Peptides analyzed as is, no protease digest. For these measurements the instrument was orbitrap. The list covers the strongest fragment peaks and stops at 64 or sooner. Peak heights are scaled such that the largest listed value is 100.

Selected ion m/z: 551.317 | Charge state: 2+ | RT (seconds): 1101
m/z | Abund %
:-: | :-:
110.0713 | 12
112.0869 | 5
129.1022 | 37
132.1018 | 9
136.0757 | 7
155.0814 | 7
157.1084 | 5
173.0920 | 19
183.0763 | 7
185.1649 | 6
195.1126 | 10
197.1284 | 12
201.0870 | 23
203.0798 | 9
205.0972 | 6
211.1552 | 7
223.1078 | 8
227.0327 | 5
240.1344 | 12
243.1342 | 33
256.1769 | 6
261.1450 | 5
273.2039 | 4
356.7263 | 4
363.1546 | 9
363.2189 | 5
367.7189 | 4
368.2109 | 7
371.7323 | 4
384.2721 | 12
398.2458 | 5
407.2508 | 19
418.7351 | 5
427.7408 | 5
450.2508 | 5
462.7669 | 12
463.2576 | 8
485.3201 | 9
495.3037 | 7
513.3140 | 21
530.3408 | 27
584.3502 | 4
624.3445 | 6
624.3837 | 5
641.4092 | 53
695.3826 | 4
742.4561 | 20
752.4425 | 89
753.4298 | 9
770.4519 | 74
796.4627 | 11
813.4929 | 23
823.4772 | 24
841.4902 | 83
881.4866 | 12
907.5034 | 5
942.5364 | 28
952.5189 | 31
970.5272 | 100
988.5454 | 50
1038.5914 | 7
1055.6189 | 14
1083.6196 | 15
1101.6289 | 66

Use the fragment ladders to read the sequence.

Taking the precursor at m/z 551.317 with its charge of 2+, we get a neutral mass of 1100.619 Da.

b series, read from the N-terminus, beginning at a proton (1.007):
b2 256.1769: +255.1696 = perhaps R + V (order unknown)
b3 384.2721: +128.0952 = K
b4 513.3140: +129.0419 = E
b5 641.4092: +128.0952 = K
b6 770.4519: +129.0427 = E
b7 841.4902: +71.0383 = A
b8 970.5272: +129.0370 = E
How far from the last b ion to MH+ minus water? 113.09 = L/I

The steps fix <255.1696>KEKEAEL, where a mass stands for residues that they leave open. Any L could be I.

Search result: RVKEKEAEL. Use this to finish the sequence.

The gap of 255.1696 is RV, calculated 255.170.
The whole peptide comes to 1100.619 Da, against 1100.619 measured.

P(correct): 99%
Peak labels: 132.1018 = y1; 261.1450 = y2; 256.1769 = b2; 384.2721 = b3; 513.3140 = b4; 641.4092 = b5; 770.4519 = b6; 841.4902 = b7; 970.5272 = b8; 243.1342 = y2-H2O; 495.3037 = b4-H2O; 624.3837 = b5-NH3; 752.4425 = b6-H2O; 753.4298 = b6-NH3; 823.4772 = b7-H2O; 952.5189 = b8-H2O; 485.3201 = a4; 742.4561 = a6; 813.4929 = a7; 942.5364 = a8; 1101.6289 = precursor; 173.0920 = int(EA-CO); 183.0763 = int(EA-H2O); 201.0870 = int(EA); 112.0869 = immonium R-NH3